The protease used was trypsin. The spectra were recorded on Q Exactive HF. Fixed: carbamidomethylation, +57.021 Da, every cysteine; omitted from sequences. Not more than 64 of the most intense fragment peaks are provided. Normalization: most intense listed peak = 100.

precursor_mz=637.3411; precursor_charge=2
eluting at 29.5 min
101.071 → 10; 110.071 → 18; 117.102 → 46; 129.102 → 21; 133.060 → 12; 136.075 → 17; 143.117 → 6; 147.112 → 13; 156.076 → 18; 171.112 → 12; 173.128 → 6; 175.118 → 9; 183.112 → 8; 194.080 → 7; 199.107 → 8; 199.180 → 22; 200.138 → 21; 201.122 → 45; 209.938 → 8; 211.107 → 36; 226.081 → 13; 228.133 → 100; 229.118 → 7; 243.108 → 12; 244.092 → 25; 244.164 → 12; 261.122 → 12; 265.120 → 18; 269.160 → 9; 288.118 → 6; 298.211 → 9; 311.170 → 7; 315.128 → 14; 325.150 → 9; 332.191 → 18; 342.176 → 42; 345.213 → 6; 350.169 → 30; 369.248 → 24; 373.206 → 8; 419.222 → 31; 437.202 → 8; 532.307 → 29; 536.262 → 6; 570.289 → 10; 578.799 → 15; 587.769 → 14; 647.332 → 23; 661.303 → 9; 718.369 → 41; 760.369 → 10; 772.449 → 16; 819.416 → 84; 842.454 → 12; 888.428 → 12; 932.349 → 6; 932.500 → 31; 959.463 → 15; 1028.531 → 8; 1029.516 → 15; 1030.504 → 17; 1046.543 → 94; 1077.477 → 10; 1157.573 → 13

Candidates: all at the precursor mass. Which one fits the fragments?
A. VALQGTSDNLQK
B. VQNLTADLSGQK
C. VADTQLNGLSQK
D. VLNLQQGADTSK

B - VQNLTADLSGQK.

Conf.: confident, 99%
Annotation: 147.112 [y1+]; 332.191 [y3+]; 419.222 [y4+]; 532.307 [y5+]; 647.332 [y6+]; 718.369 [y7+]; 819.416 [y8+]; 932.500 [y9+]; 1046.543 [y10+]; 228.133 [b2+]; 342.176 [b3+]; 129.102 [y1-H2O+]; 1028.531 [y10-H2O+]; 1029.516 [y10-NH3+]; 1157.573 [y11-NH3+]; 578.799 [y11-H2O++]; 211.107 [b2-NH3+]; 325.150 [b3-NH3+]; 200.138 [a2+]; 173.128 [int LS-CO]; 183.112 [int LS-H2O]; 201.122 [int LS]; 229.118 [int DL]; 243.108 [int QN]; 288.118 [int TAD]; 101.071 [Q immonium]